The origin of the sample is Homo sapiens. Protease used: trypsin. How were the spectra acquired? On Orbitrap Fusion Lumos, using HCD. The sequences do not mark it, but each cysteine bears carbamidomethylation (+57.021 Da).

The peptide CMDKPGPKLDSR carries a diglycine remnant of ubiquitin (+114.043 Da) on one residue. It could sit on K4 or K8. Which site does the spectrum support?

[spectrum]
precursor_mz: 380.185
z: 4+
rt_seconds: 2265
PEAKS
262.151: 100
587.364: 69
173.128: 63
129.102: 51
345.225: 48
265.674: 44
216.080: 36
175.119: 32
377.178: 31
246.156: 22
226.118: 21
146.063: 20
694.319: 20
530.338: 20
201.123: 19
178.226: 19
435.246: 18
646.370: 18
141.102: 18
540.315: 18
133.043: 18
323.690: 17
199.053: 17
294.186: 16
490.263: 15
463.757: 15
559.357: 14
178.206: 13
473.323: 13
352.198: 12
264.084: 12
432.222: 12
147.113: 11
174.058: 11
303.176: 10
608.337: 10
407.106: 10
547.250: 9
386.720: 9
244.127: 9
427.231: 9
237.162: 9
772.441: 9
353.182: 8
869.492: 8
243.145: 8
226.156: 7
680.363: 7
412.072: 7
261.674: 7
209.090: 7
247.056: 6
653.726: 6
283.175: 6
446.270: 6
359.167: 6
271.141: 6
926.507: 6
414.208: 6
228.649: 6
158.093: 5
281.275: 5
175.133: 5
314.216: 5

The ions y7(2+) at 386.720, y8(2+) at 435.246 and y7 at 772.441 fit K4 and not K8. The location is K4: CMDK(gg)PGPKLDSR.

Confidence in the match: firm, 99%
Matched peaks: y2 262.151; y1 175.119; y3 377.178; y8(2+) 435.246; a1 133.043; y4 490.263; a2 264.084; int(PGPKLD) 608.337; b3 407.106; y7(2+) 386.720; y7 772.441; y8 869.492; int(GPK) 283.175; y3-H2O 359.167; y1-NH3 158.093